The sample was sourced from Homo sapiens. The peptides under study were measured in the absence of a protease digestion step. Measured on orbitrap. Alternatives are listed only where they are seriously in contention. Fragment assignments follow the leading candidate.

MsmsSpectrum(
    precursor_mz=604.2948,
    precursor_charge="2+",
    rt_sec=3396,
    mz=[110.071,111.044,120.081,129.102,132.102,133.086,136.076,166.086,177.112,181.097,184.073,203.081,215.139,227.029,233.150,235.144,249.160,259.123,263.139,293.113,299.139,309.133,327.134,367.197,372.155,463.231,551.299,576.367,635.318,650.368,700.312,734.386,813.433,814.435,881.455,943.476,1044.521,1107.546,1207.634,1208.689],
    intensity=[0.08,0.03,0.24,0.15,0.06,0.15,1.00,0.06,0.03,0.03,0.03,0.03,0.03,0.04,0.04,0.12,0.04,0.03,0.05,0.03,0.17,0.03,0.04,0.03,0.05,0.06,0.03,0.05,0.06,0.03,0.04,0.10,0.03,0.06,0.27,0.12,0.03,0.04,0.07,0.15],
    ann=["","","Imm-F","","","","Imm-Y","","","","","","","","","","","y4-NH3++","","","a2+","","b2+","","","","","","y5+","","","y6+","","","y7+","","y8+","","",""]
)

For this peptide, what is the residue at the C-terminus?
Methionine [M].

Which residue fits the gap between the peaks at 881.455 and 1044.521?
The peaks are 163.066 apart, matching tyrosine (Y) with residue mass 163.063.

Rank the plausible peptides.
YYFVTREVM
Probability correct: 99%

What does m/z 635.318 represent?
Identity of m/z 635.318: y5+ - the last 5 residues (TREVM), charge 1+.

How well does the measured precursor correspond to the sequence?
The deviation from the calculated m/z of 604.2944 is +0.6 ppm.

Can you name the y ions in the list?
y5, y6, y7 and y8.